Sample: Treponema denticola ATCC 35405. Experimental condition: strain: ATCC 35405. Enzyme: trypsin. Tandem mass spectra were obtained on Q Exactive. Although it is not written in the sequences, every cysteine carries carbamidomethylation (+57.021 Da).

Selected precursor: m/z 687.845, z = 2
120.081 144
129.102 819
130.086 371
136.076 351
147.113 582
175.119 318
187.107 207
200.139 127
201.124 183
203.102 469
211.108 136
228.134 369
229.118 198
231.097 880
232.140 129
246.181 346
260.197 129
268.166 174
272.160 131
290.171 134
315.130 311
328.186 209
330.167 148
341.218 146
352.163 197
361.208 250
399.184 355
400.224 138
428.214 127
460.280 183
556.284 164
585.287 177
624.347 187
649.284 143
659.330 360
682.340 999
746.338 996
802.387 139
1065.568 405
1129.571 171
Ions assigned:
- 147.11: y1
- 649.28: y5
- 746.34: y6
- 231.10: b2
- 330.17: b3
- 129.10: y1-H2O
- 130.09: y1-NH3
- 585.29: y5-CH4SO
- 682.34: y6-CH4SO
- 399.18: b4-H2O
- 203.10: a2
Plausible peptides: {"TEVSVIPPEM[Oxidation]EK": "very likely"}
Elemental formula: C59H99N13O22S; Matched intensity: 49%; Bond coverage: 5 of 11; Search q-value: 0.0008; Organism: Treponema denticola
Looks chimeric with: RPTSNM[Oxidation]VIVDVK, 2+, precursor 687.87. Ions: y2 246.18, y3 361.21, b5 556.28, b7 802.39, b10 1129.57